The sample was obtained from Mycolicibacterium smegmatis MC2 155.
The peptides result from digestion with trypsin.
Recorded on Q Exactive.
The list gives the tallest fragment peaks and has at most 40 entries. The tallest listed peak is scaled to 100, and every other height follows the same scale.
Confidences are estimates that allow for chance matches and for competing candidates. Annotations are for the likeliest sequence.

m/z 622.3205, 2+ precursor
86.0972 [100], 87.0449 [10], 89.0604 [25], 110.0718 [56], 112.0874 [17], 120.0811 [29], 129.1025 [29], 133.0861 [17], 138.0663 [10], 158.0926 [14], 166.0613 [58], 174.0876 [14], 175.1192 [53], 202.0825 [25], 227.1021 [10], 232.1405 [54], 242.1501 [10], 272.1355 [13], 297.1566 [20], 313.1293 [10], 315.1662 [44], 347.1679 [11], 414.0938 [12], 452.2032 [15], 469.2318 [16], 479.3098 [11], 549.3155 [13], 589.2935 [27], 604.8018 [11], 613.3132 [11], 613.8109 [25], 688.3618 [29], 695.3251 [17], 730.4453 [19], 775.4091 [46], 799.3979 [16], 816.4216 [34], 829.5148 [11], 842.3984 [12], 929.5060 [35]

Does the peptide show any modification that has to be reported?
Yes, it bears formylation on the N-terminus.

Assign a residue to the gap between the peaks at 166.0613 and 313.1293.
The spacing of 147.0680 matches phenylalanine (F), whose residue mass is 147.0684.

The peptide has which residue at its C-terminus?
R (arginine).

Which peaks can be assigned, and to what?
86.0972: L/I immonium
166.0613: b1
110.0718: H immonium
175.1192: y1
775.4091: y6
120.0811: F immonium
613.8109: prec-NH3++
112.0874: R-NH3 immonium
695.3251: b5
469.2318: b3
452.2032: b3-NH3
158.0926: y1-NH3
272.1355: y2-NH3
549.3155: y4
842.3984: b6
613.3132: prec-H2O++
138.0663: a1
227.1021: internal PE
313.1293: b2

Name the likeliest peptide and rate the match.
1) [Formyl]-HFRPEFLNR | fairly high, 90%

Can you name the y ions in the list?
y1, y4 and y6.

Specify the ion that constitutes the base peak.
The peak at m/z 86.0972 is the ion L/I immonium, which here means the immonium ion of leucine or isoleucine.